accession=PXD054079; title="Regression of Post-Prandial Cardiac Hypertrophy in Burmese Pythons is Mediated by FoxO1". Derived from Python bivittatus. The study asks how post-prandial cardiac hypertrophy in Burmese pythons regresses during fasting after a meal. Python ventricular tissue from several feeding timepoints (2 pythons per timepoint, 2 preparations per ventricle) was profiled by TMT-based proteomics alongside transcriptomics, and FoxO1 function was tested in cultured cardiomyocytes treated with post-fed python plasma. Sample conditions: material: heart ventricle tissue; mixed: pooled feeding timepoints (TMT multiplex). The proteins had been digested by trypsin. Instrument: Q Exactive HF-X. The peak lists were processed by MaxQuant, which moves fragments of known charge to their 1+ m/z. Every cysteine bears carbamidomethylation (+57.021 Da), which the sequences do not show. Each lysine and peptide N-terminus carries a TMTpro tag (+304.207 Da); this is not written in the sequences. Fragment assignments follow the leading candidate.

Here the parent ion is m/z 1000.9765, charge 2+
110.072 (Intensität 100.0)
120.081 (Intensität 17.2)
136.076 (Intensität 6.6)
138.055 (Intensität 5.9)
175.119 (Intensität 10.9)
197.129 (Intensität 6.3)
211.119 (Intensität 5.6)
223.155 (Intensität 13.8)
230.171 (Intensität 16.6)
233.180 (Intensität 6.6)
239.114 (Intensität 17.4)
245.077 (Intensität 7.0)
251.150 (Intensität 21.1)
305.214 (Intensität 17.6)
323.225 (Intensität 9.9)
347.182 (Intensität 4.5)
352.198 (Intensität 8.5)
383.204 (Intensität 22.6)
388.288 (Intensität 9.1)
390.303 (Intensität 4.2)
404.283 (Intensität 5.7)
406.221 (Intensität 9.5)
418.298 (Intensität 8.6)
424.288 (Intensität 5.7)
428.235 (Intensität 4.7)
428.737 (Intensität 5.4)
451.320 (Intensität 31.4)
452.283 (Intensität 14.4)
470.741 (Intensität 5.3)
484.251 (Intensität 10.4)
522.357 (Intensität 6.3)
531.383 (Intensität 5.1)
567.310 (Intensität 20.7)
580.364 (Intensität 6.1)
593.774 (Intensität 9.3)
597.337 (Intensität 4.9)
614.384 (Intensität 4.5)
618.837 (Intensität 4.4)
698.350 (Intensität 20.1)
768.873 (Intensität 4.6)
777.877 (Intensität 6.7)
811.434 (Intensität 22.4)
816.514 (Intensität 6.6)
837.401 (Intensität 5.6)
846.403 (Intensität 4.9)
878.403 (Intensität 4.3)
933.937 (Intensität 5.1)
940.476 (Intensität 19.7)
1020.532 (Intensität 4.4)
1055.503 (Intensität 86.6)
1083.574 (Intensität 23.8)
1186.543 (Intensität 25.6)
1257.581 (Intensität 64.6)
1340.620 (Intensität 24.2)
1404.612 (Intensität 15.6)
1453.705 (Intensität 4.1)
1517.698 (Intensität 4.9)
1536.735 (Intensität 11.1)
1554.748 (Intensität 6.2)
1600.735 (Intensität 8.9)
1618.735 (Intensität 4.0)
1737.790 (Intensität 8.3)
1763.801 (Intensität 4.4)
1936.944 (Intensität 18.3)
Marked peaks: 383.204 [y3 +HLN], 484.251 [y4 +T], 597.337 [y5 +L], 452.283 [b1 +F], 567.310 [b2 +D], 698.350 [b3 +M], 811.434 [b4 +I], 940.476 [b5 +E], 1055.503 [b6 +D], 1186.543 [b7 +M], 1257.581 [b8 +A], 1404.612 [b9 +M[Oxidation]], 1517.698 [b10 +L], 1618.735 [b11 +T], 878.403 [b12^2 +H], 1340.620 [b9-CH4SO], 1453.705 [b10-CH4SO], 1554.748 [b11-CH4SO], 1600.735 [b11-H2O], 1737.790 [b12-H2O], 424.288 [a1], 211.119 [int(TH-CO)], 223.155 [int(HL-CO)], 239.114 [int(TH)], 245.077 [int(ED)], 251.150 [int(HL)], 352.198 [int(LTH)], 110.072 [H immonium], 120.081 [F immonium], 305.214 [tag ion]
Ranking:
#1 FDMIEDMAM[Oxidation]LTHLN (very strong)
Elemental formula: C80[13C]7H138N18[15N]2O27S3 | Precursor error: +0.3 ppm | Explained intensity: 68% | Cleavages seen: 12 of 13 | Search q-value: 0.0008 | Measured neutral mass: 1999.938 Da | Cleavage: one end was not made by the enzyme | Order not fixed by the main ion series: L13-N14